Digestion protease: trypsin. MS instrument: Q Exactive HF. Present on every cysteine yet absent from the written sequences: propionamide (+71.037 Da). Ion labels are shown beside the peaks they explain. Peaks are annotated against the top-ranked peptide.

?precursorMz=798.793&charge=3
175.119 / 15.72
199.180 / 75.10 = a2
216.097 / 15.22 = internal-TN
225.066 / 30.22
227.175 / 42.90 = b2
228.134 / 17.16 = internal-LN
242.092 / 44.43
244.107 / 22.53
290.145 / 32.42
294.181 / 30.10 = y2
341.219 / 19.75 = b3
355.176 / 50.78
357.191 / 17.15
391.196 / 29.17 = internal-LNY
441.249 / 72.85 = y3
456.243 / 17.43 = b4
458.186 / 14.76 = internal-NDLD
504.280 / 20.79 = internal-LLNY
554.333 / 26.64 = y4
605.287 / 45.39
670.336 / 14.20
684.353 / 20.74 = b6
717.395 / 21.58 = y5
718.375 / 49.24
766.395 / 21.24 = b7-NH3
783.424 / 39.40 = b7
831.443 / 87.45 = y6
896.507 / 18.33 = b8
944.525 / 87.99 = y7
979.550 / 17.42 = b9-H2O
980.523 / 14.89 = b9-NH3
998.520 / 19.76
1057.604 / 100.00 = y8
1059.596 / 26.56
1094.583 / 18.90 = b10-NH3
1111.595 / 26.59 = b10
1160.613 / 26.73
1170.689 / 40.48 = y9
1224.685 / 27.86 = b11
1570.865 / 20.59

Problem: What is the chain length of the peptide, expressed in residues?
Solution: 20 residues long.

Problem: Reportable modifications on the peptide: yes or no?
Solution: No reportable modification.

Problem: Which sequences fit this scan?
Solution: LLNDLDVLTNLILLNYIFFK, 0.99
Likely also present: GWILPEMPSLITDILLSLDDR, 3+, precursor 799.76. Ions: y1 175.119, b2 244.107, y2 290.145, b3 357.191, y5 605.287, y6 718.375, y10 1160.613, y14 1570.865